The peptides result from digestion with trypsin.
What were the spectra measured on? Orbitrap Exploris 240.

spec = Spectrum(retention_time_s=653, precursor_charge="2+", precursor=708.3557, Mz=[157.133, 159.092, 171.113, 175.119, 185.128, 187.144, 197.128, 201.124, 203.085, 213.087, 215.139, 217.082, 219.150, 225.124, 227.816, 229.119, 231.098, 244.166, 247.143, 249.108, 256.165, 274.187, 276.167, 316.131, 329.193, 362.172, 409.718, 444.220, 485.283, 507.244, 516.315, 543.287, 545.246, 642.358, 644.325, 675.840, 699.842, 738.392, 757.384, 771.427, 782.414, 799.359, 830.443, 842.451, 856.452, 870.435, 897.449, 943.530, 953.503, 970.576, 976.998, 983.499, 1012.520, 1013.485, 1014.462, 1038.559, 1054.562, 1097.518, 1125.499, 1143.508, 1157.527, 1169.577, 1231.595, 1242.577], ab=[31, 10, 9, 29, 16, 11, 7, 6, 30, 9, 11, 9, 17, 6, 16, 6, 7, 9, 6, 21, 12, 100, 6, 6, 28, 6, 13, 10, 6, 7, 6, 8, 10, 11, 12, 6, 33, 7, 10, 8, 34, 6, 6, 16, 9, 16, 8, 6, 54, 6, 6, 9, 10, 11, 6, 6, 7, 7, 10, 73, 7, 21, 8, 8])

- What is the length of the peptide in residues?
  13 amino acid residues.

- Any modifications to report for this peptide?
  No, none to report.

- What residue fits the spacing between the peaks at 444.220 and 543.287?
  The gap comes to 99.067. The residue that fits is valine (V), residue mass 99.068.

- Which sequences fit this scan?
  1. VFDTPVDVVDGPR, 99%

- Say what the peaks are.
  175.119 y1+ | 329.193 y3+ | 444.220 y4+ | 543.287 y5+ | 642.358 y6+ | 757.384 y7+ | 856.452 y8+ | 953.503 y9+ | 1054.562 y10+ | 1169.577 y11+ | 247.143 b2+ | 362.172 b3+ | 219.150 a2+ | 699.842 parent-NH3++

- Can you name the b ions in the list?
  b2 and b3.

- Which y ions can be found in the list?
  y1, y3, y4, y5, y6, y7, y8, y9, y10 and y11.